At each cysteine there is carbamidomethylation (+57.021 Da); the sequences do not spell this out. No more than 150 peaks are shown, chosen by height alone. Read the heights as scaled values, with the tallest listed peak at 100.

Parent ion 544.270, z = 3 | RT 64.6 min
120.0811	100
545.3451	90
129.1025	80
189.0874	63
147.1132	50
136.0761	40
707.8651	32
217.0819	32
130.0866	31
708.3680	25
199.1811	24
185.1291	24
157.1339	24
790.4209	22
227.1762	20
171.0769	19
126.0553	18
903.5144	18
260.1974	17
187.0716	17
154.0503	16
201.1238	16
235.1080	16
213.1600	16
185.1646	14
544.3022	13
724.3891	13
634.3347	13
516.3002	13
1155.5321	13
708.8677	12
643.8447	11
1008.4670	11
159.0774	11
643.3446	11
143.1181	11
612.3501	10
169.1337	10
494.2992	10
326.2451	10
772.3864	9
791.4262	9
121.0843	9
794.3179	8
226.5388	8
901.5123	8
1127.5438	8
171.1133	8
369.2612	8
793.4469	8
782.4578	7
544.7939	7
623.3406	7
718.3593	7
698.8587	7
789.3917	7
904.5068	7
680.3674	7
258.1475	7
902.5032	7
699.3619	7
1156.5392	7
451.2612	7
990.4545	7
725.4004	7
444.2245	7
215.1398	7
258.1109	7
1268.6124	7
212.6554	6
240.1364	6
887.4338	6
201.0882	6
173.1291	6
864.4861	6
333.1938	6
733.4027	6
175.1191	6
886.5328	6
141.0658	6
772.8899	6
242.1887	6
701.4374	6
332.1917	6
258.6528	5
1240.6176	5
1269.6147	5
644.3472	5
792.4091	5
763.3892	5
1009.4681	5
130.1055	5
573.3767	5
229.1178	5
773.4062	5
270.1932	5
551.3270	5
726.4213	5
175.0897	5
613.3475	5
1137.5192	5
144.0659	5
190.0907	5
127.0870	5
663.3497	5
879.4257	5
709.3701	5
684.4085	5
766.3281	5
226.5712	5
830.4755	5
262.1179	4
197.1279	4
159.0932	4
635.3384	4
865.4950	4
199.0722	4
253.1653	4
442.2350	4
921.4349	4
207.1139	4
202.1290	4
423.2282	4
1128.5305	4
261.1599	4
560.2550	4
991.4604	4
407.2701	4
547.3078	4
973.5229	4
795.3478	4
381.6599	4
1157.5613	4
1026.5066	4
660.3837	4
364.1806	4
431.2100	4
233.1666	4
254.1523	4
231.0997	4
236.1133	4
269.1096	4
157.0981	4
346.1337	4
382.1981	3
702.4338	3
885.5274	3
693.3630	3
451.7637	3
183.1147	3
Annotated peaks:
147.11 y1 +K
260.20 y2 +L
407.27 y3 +F
494.30 y4 +S
623.34 y5 +E
724.39 y6 +T
643.34 y10 2+
707.87 y11 2+ +E
772.39 y12 2+ +E
217.08 b2 +SE
1008.47 b8
129.10 y1-H2O
130.09 y1-NH3
242.19 y2-H2O
634.33 y10-H2O 2+
698.86 y11-H2O 2+
763.39 y12-H2O 2+
199.07 b2-H2O
990.45 b8-H2O
560.26 b9-H2O 2+
189.09 a2
120.08 immonium F
136.08 immonium Y
121.08 immonium F iso1
130.11 y1-H2O iso1
190.09 a2 iso1
643.84 y10 2+ iso1
644.35 y10 2+ iso2
699.36 y11-H2O 2+ iso1
708.37 y11 2+ iso1
708.87 y11 2+ iso2
709.37 y11 2+ iso3
772.89 y12 2+ iso1
991.46 b8-H2O iso1
1009.47 b8 iso1
Interpretation: SEEYREITESFLK (confidence 0.99)
PTMs: none; Chemical formula: C72H111N17O26; Calculated monoisotopic mass: 1629.7886 Da; Matched intensity: 41%; Bonds covered: 9 of 12; From protein: FCP1 homology domain-containing protein (Ferpe_1862, H9UEG9); Protein positions: 59-71; Species: Fervidobacterium pennivorans

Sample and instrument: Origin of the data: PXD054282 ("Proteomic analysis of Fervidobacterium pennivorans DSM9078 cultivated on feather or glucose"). The analysed material came from Fervidobacterium pennivorans DSM 9078. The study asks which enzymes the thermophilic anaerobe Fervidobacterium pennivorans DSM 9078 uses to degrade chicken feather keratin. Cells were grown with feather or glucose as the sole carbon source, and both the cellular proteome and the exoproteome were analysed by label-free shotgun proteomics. Sample conditions: strain: DSM 9078; genome: CP003260. The digestion used trypsin. Instrument | Orbitrap Exploris 480.